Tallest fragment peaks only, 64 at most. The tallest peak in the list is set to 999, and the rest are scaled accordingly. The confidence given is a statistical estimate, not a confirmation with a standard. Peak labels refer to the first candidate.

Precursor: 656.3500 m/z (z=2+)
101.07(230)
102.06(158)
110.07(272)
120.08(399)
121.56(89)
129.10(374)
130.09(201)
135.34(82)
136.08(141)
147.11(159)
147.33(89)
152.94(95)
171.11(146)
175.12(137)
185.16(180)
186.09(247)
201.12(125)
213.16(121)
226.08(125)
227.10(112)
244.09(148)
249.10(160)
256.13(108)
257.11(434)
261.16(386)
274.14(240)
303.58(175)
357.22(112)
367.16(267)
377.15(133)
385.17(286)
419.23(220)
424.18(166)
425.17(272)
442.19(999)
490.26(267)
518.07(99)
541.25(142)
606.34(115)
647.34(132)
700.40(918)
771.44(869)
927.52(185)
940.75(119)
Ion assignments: 101.07 = imm Q, 129.10 = y1-H2O, 130.09 = y1-NH3, 147.11 = y1, 171.11 = int VA, 186.09 = int QG, 244.09 = int DQ, 257.11 = b2, 261.16 = y2, 367.16 = b3-H2O, 385.17 = b3, 419.23 = y4, 424.18 = b4-H2O, 425.17 = b4-NH3, 442.19 = b4, 647.34 = parent-H2O^2+, 700.40 = y7, 771.44 = y8, 927.52 = y10
Peptide matches:
- (fo)-LDQGVAPLAGTNK (confidence 85%)
Calculated monoisotopic mass: 1310.6830 Da; Precursor mass error: +1.8 ppm; Explained intensity: 64%; Cleavages seen: 8 of 12; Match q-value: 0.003; Order taken from the database: L1-D2, P7-A9, G10-T11

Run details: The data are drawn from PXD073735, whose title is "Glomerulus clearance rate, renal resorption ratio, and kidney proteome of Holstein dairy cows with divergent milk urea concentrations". The sample was prepared from Bos taurus. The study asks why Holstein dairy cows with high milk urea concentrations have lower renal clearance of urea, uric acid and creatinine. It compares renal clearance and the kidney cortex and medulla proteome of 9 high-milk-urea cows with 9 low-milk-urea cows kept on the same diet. Sample conditions: strain: German Holstein; material: kidney cortex and medulla; medium: total mixed ration, 15% crude protein. The enzyme used for digestion was trypsin. Measured on Q Exactive HF.